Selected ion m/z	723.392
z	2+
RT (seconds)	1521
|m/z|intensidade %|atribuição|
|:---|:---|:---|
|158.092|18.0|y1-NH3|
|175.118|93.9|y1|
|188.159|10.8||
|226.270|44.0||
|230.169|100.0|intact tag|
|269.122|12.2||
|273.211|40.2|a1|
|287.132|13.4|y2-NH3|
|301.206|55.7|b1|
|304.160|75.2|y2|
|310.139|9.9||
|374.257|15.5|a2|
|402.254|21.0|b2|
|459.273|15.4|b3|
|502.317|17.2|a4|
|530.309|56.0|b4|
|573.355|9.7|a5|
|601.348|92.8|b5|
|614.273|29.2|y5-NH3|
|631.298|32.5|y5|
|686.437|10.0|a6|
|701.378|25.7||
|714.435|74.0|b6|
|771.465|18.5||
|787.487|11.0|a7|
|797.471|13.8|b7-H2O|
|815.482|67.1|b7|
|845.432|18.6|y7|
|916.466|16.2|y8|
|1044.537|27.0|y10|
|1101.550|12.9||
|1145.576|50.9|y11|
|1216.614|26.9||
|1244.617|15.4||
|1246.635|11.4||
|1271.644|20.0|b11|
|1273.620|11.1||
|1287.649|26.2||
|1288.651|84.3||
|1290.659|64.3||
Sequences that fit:
#1 (tmt)-ATGAALTPTEER (0.99)
Calculated monoisotopic mass: 1444.7725 Da
Explained intensity: 73%
Protein: Unconventional myosin-IXb (MYO9B, Q13459)
Residues: 1340-1351
Organism: Homo sapiens
Precursor neutral mass: 1444.769 Da

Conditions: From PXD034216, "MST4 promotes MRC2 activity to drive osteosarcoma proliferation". Sample source (organism): Homo sapiens. Experimental condition: strain: SaOS-2; material: osteosarcoma cells; tmt mix: MST4 overexpression and empty vector control, three replicates each. Protease: trypsin. The fragmentation method was HCD, and the measurements were made on Orbitrap Fusion.